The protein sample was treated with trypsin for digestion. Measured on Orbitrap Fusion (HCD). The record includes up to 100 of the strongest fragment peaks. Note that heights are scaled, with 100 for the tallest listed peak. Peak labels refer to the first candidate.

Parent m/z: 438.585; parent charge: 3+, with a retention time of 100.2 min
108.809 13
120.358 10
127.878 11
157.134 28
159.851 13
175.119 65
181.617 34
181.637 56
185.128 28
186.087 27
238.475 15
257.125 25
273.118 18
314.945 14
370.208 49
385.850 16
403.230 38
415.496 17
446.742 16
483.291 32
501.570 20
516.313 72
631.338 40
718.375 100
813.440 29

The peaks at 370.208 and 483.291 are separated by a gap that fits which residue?
Peak-to-peak difference 113.083; matches leucine or isoleucine (L/I), residue mass 113.084.

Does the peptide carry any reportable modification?
No, there is none to report.

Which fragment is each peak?
y1 175.119
y3 403.230
y4 516.313
y5 631.338
y6 718.375
b2 185.128
b4 370.208
b5 483.291
y2-NH3 273.118
y7-H2O 813.440
a2 157.134
internal-GQ 186.087
internal-AGQ 257.125

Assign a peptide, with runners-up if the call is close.
LAGQLLSDLIDR
Estimated probability: 0.99

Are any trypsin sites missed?
It has none.

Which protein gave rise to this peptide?
Pre-mRNA-processing-splicing factor 8A (PRP8A, Q9SSD2), residues 264 to 275; number of other genes with the same peptide: 2.

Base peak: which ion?
m/z 718.375 is identified as y6, representing the last 6 residues (SDLIDR), charge 1+.